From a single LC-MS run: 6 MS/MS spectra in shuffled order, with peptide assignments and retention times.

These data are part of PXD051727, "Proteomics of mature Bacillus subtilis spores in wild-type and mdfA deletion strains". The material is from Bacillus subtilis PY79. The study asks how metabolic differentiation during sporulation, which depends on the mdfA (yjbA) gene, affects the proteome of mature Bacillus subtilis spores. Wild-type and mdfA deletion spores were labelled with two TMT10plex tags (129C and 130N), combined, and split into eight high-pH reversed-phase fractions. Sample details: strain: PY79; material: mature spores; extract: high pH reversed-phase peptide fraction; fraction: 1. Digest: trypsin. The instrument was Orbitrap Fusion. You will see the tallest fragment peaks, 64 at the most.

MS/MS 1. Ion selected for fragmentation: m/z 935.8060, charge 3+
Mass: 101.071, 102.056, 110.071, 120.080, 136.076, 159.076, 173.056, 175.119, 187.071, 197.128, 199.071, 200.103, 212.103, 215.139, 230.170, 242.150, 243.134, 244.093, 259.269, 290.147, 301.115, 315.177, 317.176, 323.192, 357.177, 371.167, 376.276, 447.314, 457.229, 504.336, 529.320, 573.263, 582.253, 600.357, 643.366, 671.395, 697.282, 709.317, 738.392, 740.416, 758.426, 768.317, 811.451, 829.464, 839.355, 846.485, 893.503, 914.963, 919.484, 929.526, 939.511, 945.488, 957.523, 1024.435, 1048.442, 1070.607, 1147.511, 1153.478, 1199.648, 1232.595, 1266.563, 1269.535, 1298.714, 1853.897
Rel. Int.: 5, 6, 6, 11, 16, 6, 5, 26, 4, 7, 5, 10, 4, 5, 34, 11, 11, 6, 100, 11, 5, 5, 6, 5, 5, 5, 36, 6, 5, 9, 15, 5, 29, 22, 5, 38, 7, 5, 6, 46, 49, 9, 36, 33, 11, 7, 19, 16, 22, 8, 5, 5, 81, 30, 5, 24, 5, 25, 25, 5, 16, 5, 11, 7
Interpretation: [+229.1629]-GLEAASAQLEVIQIEGQAADYEDR
Match confidence: firm, 99%
Ion assignments: 957.523 (b8), 758.426 (b6), 740.416 (b6-H2O), 671.395 (b5), 811.451 (b7-H2O), 230.170 (intact tag), 829.464 (b7), 1024.435 (y9), 582.253 (y4), 175.119 (y1), 1199.648 (b10), 1153.478 (y10), 1070.607 (b9), 600.357 (b4), 1266.563 (y11), 136.076 (imm(Y)), 529.320 (b3), 290.147 (y2), 839.355 (y7), 243.134 (int. LE), 242.150 (int. QL), 1298.714 (b11), 200.103 (int. AQ), 768.317 (y6), 929.526 (a8), 697.282 (y5), 102.056 (imm(E)), 159.076 (int. AS), 101.071 (imm(Q)), 939.511 (b8-H2O), 215.139 (int. LE-CO), 187.071 (int. EG)
Elution time: 85.2 minutes

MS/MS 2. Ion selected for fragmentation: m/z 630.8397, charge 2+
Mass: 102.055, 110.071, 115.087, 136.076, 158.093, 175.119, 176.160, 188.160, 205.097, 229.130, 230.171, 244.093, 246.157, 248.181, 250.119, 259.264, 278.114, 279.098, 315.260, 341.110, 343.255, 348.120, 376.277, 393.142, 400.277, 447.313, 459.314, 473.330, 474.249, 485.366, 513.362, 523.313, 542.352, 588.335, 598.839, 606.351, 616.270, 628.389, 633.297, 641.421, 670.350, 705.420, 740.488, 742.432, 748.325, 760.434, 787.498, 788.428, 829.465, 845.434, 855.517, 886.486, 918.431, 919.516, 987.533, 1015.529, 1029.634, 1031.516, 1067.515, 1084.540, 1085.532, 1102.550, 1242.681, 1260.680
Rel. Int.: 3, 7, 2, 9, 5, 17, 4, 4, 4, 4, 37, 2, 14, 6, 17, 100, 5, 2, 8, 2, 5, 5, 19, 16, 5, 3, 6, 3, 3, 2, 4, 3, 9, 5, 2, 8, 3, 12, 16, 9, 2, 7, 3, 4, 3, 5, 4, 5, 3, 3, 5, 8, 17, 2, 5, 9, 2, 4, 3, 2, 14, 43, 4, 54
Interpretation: [+229.1629]-IGIDNSGEAR
Match confidence: firm, 99%
Ion assignments: 1260.680 (prec), 230.171 (intact tag), 175.119 (y1), 918.431 (y9), 633.297 (y6), 246.157 (y2), 628.389 (b4), 1015.529 (b8), 315.260 (a1), 886.486 (b7), 343.255 (b1), 400.277 (b2), 158.093 (y1-NH3), 987.533 (a8), 742.432 (b5), 513.362 (b3), 229.130 (y2-NH3), 748.325 (y7), 829.465 (b6), 616.270 (y6-NH3), 102.055 (imm(E)), 485.366 (a3)
Elution time: 30.5 minutes

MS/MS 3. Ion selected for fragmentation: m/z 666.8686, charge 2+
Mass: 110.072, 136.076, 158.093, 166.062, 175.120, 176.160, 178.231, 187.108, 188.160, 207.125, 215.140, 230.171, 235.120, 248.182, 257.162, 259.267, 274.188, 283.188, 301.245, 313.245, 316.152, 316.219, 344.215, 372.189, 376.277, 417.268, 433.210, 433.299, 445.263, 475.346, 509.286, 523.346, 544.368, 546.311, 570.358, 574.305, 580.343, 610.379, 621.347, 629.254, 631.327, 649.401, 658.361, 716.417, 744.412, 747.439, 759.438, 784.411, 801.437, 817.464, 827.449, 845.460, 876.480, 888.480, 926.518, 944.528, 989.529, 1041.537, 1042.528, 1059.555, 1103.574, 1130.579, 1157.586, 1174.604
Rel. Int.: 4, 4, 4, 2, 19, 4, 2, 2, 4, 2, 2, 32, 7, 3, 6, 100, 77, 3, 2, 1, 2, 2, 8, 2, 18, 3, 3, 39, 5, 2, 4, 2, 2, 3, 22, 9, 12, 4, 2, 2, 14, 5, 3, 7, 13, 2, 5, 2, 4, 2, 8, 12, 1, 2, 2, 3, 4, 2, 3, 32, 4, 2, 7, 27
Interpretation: [+229.1629]-NTEGLTVDVR
Match confidence: firm, 99%
Ion assignments: 274.188 (y2), 230.171 (intact tag), 1059.555 (b8), 175.120 (y1), 631.327 (b4), 744.412 (b5), 845.460 (b6), 574.305 (b3), 827.449 (b6-H2O), 344.215 (b1), 716.417 (a5), 257.162 (y2-NH3), 759.438 (y7), 445.263 (b2), 989.529 (y9), 158.093 (y1-NH3), 417.268 (a2), 944.528 (b7), 546.311 (a3), 658.361 (prec-NH3²⁺), 1042.528 (b8-NH3), 316.219 (a1), 888.480 (y8), 1041.537 (b8-H2O), 817.464 (a6), 926.518 (b7-H2O), 215.140 (int. LT), 372.189 (y3-NH3), 316.152 (int. TVD)
Elution time: 39.8 minutes

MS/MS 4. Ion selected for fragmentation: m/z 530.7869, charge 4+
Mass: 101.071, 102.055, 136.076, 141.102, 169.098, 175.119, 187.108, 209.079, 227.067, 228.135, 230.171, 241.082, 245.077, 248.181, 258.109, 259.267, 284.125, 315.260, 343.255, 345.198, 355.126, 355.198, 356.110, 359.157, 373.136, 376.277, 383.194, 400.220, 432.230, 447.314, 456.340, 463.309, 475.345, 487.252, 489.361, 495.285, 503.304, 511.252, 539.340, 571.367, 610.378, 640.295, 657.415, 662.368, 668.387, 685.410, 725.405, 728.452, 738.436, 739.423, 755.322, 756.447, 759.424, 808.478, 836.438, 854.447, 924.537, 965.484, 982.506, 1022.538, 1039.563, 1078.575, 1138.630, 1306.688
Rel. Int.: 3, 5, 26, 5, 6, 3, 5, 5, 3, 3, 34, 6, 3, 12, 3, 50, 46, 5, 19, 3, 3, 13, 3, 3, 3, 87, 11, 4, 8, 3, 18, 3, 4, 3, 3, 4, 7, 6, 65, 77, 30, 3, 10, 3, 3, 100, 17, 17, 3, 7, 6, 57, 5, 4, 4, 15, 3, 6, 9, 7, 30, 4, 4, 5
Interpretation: [+229.1629]-LLDNAPADVQEDAYK[+229.1629]
Match confidence: firm, 99%
Ion assignments: 685.410 (b4), 376.277 (y1), 571.367 (b3), 539.340 (y2), 756.447 (b5), 284.125 (int. PAD), 230.171 (intact tag), 610.378 (y3), 1039.563 (b8), 136.076 (imm(Y)), 343.255 (b1), 456.340 (b2), 725.405 (y4), 728.452 (a5), 854.447 (y5), 383.194 (int. PADV), 657.415 (a4), 982.506 (y6), 1022.538 (b8-NH3), 739.423 (b5-NH3), 169.098 (int. AP), 965.484 (y6-NH3), 511.252 (int. PADVQ), 315.260 (a1), 141.102 (int. AP-CO), 102.055 (imm(E)), 1138.630 (b9), 836.438 (y5-H2O), 924.537 (b7), 258.109 (int. QE), 227.067 (int. ED-H2O), 373.136 (int. QED), 355.126 (int. QED-H2O), 245.077 (int. ED), 228.135 (int. VQ), 668.387 (b4-NH3), 738.436 (b5-H2O), 101.071 (imm(Q)), 640.295 (int. PADVQE)
Elution time: 63.0 minutes

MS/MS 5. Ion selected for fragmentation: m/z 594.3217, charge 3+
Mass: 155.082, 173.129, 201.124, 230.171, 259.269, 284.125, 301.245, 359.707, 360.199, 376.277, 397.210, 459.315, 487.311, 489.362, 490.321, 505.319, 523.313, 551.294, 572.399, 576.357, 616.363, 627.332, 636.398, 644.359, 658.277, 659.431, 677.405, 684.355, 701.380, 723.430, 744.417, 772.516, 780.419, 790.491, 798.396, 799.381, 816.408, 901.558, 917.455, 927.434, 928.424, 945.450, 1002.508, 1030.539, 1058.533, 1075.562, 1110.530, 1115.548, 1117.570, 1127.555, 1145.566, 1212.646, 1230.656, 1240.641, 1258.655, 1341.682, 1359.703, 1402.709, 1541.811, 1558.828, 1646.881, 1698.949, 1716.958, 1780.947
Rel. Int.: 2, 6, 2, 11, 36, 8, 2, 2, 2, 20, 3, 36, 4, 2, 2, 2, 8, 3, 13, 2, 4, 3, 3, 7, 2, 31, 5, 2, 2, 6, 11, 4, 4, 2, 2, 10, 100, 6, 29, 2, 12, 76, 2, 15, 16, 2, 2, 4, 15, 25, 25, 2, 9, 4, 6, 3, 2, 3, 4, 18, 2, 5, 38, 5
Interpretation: [+229.1629]-REEGDEISLM[+15.9949]K[+229.1629]
Match confidence: firm, 99%
Ion assignments: 816.408 (b5), 945.450 (b6), 459.315 (y2-CH4SO), 659.431 (y4-CH4SO), 917.455 (a6), 1127.555 (b8-H2O), 1145.566 (b8), 376.277 (y1), 1058.533 (b7), 1030.539 (a7), 1117.570 (a8), 572.399 (y3-CH4SO), 928.424 (b6-NH3), 230.171 (intact tag), 799.381 (b5-NH3), 1230.656 (a9), 523.313 (y2), 644.359 (b3), 173.129 (int. IS-CO), 723.430 (y4), 1258.655 (b9), 901.558 (y6-CH4SO), 1780.947 (prec), 772.516 (y5-CH4SO), 616.363 (a3), 1240.641 (b9-H2O), 1341.682 (b10-CH4SO), 636.398 (y3), 627.332 (b3-NH3), 701.380 (b4), 927.434 (b6-H2O), 798.396 (b5-H2O), 684.355 (b4-NH3), 201.124 (int. IS)
Elution time: 38.7 minutes

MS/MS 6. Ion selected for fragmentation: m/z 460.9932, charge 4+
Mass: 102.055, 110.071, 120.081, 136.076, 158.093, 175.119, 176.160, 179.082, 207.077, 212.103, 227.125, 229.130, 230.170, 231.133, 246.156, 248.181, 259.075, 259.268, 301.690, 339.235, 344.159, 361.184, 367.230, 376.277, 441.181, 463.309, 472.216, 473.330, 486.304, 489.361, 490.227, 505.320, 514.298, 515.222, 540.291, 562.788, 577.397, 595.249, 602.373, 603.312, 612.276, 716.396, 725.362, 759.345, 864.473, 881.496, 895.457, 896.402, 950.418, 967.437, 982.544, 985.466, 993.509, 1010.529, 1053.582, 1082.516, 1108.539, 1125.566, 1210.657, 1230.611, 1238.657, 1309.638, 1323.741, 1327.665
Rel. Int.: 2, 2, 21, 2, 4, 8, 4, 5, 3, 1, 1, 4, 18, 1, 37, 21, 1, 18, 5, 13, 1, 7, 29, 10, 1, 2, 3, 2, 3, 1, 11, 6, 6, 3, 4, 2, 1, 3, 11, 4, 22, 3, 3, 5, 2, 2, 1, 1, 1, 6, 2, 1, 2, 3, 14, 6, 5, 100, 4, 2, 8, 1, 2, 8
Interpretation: [+229.1629]-HFPNREDLLEDAR
Match confidence: firm, 99%
Ion assignments: 1125.566 (b7), 246.156 (y2), 367.230 (b1), 612.276 (int. PNRED), 120.081 (imm(F)), 230.170 (intact tag), 339.235 (a1), 490.227 (y4), 1327.665 (y11), 175.119 (y1), 1238.657 (b8), 361.184 (y3), 514.298 (b2), 1108.539 (b7-NH3), 603.312 (y5), 229.130 (y2-NH3), 158.093 (y1-NH3), 1210.657 (a8), 515.222 (int. NRED), 486.304 (a2), 725.362 (int. PNREDL), 472.216 (y4-H2O), 716.396 (y6), 881.496 (b5), 1230.611 (y10), 993.509 (b6-NH3), 102.055 (imm(E)), 864.473 (b5-NH3), 110.071 (imm(H)), 344.159 (y3-NH3), 212.103 (int. PN)
Elution time: 44.0 minutes